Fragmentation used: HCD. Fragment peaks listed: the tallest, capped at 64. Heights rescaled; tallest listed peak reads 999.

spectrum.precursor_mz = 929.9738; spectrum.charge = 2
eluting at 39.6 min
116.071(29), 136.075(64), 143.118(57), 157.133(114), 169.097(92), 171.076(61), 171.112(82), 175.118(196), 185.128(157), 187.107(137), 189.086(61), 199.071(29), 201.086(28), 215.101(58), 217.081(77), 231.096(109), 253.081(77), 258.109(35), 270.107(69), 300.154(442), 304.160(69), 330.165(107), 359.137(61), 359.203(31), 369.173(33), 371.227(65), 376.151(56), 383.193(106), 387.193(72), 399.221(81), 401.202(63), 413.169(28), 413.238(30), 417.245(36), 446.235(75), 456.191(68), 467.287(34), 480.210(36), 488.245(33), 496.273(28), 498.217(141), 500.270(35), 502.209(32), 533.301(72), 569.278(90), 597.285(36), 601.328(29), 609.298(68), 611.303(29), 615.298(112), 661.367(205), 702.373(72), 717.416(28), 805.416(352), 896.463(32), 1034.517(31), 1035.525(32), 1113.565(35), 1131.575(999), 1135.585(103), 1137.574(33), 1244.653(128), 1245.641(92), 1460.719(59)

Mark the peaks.
175.118 (y1 +R), 359.203 (y3 +SP), 446.235 (y4 +S), 609.298 (y5 +Y), 805.416 (y7 +PV), 1034.517 (y9 +TQ), 1131.575 (y10 +P), 1244.653 (y11 +L), 1460.719 (y13 +SE), 185.128 (b2 +AL), 300.154 (b3 +D), 399.221 (b4 +V), 615.298 (b6 +SE), 1113.565 (y10-H2O), 597.285 (b6-H2O), 157.133 (a2), 371.227 (a4), 169.097 (VS-H2O internal), 187.107 (VS internal), 189.086 (SE-CO internal), 199.071 (SE-H2O internal), 215.101 (DV internal), 217.081 (SE internal), 330.165 (SEL internal), 488.245 (QPVY internal), 136.075 (immonium Y), 1035.525 (y9 M+1)

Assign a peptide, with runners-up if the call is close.
  ALDVSELPTQPVYSSPR (0.99)

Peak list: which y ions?
y1, y3, y4, y5, y7, y9, y10, y11 and y13.

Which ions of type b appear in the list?
b2, b3, b4 and b6.

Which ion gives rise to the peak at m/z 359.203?
The signal at m/z 359.203 corresponds to y3, namely the last 3 residues (SPR), charge 1+.

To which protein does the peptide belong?
Rab-3A-interacting protein (RAB3IP, Q96QF0), residues 73 to 89.